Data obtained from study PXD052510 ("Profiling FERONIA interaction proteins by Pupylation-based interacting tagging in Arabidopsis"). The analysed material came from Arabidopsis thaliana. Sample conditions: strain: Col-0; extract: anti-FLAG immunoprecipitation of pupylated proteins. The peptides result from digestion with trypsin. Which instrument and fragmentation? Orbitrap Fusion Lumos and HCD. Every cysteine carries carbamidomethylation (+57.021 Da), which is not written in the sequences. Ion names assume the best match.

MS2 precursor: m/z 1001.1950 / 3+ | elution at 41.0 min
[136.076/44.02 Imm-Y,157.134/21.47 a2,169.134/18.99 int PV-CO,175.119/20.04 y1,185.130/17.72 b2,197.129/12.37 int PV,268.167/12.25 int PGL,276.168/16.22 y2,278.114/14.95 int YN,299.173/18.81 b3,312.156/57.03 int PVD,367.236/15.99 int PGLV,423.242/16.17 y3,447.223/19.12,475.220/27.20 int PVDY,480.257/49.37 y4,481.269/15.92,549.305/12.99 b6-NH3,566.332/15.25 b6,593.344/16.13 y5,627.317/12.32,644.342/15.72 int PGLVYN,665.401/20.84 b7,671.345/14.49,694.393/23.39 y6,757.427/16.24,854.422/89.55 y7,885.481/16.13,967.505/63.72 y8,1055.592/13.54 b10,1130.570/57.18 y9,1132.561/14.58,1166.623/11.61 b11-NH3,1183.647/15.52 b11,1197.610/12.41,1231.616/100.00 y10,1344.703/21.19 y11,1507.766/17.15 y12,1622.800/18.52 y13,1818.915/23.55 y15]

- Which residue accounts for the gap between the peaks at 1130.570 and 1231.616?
  The spacing of 101.046 matches threonine (T), whose residue mass is 101.048.

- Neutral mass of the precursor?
  A neutral mass of 3000.563 Da follows from (m/z − 1.00728) × 3.

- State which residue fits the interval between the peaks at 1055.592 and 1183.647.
  The gap is 128.055, which matches glutamine (Q), residue mass 128.059.

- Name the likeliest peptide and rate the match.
  AINPGLVYNIQPVDYITYLCTLGFTR, confident